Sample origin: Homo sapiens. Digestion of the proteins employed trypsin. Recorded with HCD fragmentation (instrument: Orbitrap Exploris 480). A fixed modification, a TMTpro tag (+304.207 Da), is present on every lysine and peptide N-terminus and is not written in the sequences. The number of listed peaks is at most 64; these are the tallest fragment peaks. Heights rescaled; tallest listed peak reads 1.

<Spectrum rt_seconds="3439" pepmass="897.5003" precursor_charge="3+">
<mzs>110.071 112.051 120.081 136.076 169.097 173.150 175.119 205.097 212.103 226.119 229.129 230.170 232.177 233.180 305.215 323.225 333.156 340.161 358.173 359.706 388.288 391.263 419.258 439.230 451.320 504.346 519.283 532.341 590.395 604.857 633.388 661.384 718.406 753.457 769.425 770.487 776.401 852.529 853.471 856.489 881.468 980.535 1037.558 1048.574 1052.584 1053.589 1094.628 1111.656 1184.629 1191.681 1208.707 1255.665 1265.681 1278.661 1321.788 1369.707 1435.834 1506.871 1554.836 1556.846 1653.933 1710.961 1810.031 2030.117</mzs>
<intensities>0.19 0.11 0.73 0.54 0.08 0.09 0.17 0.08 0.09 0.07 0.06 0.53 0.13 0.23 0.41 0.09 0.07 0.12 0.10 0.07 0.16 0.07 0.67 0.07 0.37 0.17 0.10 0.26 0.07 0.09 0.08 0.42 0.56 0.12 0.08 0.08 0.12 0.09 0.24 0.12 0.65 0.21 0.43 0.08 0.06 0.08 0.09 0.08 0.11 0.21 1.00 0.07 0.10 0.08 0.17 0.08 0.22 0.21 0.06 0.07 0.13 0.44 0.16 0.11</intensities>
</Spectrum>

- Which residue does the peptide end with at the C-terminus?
  It is lysine (K).

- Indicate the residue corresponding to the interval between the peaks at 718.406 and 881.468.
  The separation is 163.062, consistent with tyrosine (Y) at residue mass 163.063.

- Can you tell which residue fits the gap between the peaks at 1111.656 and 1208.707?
  The match is proline (P): gap 97.051, residue mass 97.053.

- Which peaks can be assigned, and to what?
  451.320 [y1 +K], 770.487 [y3 +YR], 1111.656 [y6 +NQV], 1208.707 [y7 +P], 604.857 [y7^2], 1321.788 [y8 +L], 1435.834 [y9 +N], 1506.871 [y10 +A], 1653.933 [y11 +F], 1710.961 [y12 +G], 1810.031 [y13 +V], 2030.117 [y15 +GY], 419.258 [b1 +N], 532.341 [b2 +L], 661.384 [b3 +E], 718.406 [b4 +G], 881.468 [b5 +Y], 980.535 [b6 +V], 1037.558 [b7 +G], 1184.629 [b8 +F], 1255.665 [b9 +A], 1369.707 [b10 +N], 590.395 [y2-NH3], 753.457 [y3-NH3], 852.529 [y4-NH3], 1094.628 [y6-NH3], 1191.681 [y7-NH3], 391.263 [a1], 504.346 [a2], 633.388 [a3], 853.471 [a5], 205.097 [internal-GF], 212.103 [internal-PN], 333.156 [internal-FAN], 340.161 [internal-PNQ], 439.230 [internal-NLPN], 120.081 [immonium F], 136.076 [immonium Y], 305.215 [cleaved tag]

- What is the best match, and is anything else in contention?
  1) NLEGYVGFANLPNQVYRK (99%)